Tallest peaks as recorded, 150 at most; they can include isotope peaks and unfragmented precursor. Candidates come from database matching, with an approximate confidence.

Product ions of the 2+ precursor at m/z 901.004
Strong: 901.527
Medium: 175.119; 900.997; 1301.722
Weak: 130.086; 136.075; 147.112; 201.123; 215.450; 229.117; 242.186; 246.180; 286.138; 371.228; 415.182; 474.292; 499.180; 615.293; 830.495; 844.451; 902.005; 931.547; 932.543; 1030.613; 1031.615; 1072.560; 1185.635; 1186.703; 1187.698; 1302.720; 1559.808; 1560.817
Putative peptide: IKEEDGVVTGSVIEVVK [high, 99%]
Modified residues: none | Elemental formula: C79H137N19O28 | Calculated monoisotopic mass: 1799.9880 Da | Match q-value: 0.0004 | Observed mass: 1799.993 Da
What each peak is:
130.086  y1-NH3
147.112  y1
201.123  int(VT)
229.117  int(EV)
242.186  b2
246.180  y2
371.228  b3
474.292  y4
615.293  b5
830.495  y8
844.451  y16^2+
900.997  parent^2+
931.547  y9
932.543  y9 isotope
1030.613  y10
1031.615  y10 isotope
1186.703  y12
1187.698  y12 isotope
1301.722  y13
1302.720  y13 isotope
1559.808  y15
1560.817  y15 isotope

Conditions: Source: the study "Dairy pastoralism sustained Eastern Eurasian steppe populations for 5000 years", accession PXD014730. Digest: trypsin. Instrument used: Q Exactive.